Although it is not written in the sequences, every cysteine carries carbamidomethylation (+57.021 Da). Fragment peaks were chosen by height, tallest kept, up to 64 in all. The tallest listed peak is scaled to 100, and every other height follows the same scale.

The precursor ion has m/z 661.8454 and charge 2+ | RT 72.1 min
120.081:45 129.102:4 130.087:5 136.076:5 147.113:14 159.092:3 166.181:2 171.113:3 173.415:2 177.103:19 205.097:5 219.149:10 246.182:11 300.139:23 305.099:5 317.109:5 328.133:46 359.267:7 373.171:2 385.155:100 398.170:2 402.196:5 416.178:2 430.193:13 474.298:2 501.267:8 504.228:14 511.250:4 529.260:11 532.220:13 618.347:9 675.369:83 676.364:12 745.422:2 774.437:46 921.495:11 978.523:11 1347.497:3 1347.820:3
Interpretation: CAIGFVGGSDLVK (prob. 0.99)
Bonds covered: 9 of 12
Protein: Phosphomannomutase (SMACR_00611, A0A8S8ZKK7)
Organism: Sordaria macrospora
Order not fixed by the main ion series: C1-I3, G8-S9
Fragment ions:
120.081: immonium F
129.102: y1-H2O
130.087: y1-NH3
147.113: y1
171.113: IG internal
177.103: GF-CO internal
205.097: GF internal
246.182: y2
317.109: GGSD internal
359.267: y3
373.171: GSDL internal
474.298: y4
618.347: y6
675.369: y7
774.437: y8
921.495: y9
978.523: y10

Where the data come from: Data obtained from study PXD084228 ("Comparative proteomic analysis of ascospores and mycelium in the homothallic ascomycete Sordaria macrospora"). In terms of species, the sample is from Sordaria macrospora. Sample conditions: genotype: wild type; medium: SWG medium. Protease used: trypsin. How were the spectra acquired? On Q Exactive HF, using HCD.